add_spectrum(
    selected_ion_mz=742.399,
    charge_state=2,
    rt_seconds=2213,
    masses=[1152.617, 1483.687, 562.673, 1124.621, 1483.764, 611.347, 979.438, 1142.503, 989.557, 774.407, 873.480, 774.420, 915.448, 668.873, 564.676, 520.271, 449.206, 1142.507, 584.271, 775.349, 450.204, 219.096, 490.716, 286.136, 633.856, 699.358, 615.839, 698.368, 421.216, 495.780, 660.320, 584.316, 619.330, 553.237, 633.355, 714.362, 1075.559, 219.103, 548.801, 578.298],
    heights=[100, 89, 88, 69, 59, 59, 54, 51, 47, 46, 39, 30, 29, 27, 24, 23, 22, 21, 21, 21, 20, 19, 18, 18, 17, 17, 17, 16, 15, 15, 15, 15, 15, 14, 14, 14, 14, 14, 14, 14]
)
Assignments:
219.096: y2+
421.216: y8-H2O++
633.355: b13++
633.856: b13++ 13C
668.873: b14++
989.557: b11+
1124.621: a12+
1152.617: b12+
Proposed sequence: VAIQGVGHVGAYLAE - uncertain
Observed mass: 1482.783 Da

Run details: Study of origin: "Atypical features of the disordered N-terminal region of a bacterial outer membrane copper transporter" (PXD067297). Taxon: Caulobacter vibrioides NA1000. Conditions of this sample: strain: NA1000; medium: PYE. Digest: trypsin. The data come from timsTOF Pro.